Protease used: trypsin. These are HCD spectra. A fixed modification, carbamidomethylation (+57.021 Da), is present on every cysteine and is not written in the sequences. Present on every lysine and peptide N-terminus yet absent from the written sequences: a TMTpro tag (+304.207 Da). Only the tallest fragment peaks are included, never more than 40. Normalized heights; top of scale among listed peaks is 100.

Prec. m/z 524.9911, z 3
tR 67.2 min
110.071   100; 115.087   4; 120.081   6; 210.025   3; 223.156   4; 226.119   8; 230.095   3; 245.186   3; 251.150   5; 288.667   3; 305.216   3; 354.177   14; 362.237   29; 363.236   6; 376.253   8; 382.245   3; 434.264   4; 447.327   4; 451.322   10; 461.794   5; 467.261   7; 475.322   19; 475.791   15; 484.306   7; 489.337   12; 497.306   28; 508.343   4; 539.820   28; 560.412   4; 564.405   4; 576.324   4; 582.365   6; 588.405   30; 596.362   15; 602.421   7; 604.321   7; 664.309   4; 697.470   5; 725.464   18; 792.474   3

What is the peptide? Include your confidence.
GLLHPQQLHLL, 99%

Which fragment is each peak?
245.186 -> y2; 382.245 -> y3; 362.237 -> b1; 475.322 -> b2; 588.405 -> b3; 725.464 -> b4; 363.236 -> b4²⁺; 475.791 -> b6²⁺; 539.820 -> b7²⁺; 596.362 -> b8²⁺; 447.327 -> a2; 560.412 -> a3; 697.470 -> a4; 223.156 -> internal LH-CO; 226.119 -> internal PQ; 251.150 -> internal LH; 354.177 -> internal PQQ; 467.261 -> internal PQQL; 604.321 -> internal PQQLH; 110.071 -> imm H; 305.216 -> tag ion